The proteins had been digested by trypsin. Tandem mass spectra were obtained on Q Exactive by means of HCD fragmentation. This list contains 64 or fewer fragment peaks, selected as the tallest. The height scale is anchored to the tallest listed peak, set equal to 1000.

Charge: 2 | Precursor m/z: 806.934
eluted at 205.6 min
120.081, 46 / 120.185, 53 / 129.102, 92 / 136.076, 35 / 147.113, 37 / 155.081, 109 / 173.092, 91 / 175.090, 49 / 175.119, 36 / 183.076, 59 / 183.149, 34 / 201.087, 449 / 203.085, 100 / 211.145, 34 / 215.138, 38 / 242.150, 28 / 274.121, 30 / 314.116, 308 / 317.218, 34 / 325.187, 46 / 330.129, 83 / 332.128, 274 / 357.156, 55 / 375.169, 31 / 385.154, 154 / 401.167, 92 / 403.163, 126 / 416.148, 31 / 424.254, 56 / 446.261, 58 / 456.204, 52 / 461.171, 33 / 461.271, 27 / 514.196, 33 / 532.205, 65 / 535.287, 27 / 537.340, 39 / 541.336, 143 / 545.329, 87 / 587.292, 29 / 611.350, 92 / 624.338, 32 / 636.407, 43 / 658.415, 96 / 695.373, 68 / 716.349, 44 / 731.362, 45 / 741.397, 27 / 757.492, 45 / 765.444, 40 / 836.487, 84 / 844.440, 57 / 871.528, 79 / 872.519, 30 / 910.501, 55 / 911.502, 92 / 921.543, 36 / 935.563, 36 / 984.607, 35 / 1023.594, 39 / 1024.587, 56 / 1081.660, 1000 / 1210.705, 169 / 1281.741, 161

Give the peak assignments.
129.102 (y1-H2O) | 147.113 (y1) | 173.092 (a2) | 175.090 (AM-CO internal) | 183.076 (b2-H2O) | 183.149 (PL-CO internal) | 201.087 (b2) | 203.085 (AM internal) | 211.145 (PL internal) | 274.121 (AMA internal) | 314.116 (b3-H2O) | 317.218 (y3) | 325.187 (PLN internal) | 332.128 (b3) | 375.169 (a4) | 385.154 (b4-H2O) | 403.163 (b4) | 424.254 (PLNV internal) | 446.261 (y4) | 514.196 (b5-H2O) | 532.205 (b5) | 537.340 (PLNVI internal) | 541.336 (y10²⁺) | 545.329 (y5) | 636.407 (PLNVIV internal) | 658.415 (y6) | 871.528 (y8) | 872.519 (y8+i) | 984.607 (y9) | 1081.660 (y10) | 1210.705 (y11) | 1281.741 (y12)

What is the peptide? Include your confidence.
{"EAMAEPLNVIVEAVK": 0.99}

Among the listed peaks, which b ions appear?
b2, b3, b4 and b5.

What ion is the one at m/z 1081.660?
m/z 1081.660 is identified as y10, representing the last 10 residues (PLNVIVEAVK), charge 1+.